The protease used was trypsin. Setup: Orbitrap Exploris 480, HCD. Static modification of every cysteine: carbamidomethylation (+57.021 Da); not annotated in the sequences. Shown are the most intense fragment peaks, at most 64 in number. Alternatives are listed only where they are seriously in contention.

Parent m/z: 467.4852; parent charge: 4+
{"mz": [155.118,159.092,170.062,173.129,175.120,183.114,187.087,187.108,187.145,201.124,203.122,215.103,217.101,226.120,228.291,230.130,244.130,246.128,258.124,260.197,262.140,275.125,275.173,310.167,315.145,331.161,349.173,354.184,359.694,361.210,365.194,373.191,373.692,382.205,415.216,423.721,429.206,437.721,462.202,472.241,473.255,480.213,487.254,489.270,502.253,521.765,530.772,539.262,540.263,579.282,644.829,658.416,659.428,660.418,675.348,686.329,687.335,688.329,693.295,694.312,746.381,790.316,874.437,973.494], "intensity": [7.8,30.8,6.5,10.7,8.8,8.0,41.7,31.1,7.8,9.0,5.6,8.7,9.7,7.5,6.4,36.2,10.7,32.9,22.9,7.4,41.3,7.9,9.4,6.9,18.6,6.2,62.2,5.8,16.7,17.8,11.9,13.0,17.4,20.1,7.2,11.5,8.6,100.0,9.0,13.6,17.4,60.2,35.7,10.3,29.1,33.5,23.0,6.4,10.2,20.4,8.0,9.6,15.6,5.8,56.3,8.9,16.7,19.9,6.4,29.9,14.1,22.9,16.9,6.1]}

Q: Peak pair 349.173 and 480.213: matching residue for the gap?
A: Taking the difference yields 131.040, in agreement with methionine (M), residue mass 131.040.

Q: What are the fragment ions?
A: 262.140 = y2 | 349.173 = y3 | 480.213 = y4 | 579.282 = y5 | 694.312 = y6 | 365.194 = b3 | 502.253 = b4 | 746.381 = b6 | 373.692 = b6++ | 874.437 = b7 | 437.721 = b7++ | 973.494 = b8 | 487.254 = b8++ | 530.772 = b9++ | 354.184 = b9+++ | 644.829 = b11++ | 244.130 = y2-H2O | 331.161 = y3-H2O | 462.202 = y4-H2O | 429.206 = b7-NH3++ | 521.765 = b9-H2O++ | 173.129 = int SI-CO | 183.114 = int SI-H2O | 187.108 = int VS | 201.124 = int SI | 215.103 = int DV | 275.125 = int HH | 373.191 = int PFQ

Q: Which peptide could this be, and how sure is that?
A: LNHHPFQVSIDVMSDK, 99%

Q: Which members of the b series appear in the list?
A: b3, b4, b6, b7, b8, b9 and b11.

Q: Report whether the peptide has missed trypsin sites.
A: It has none.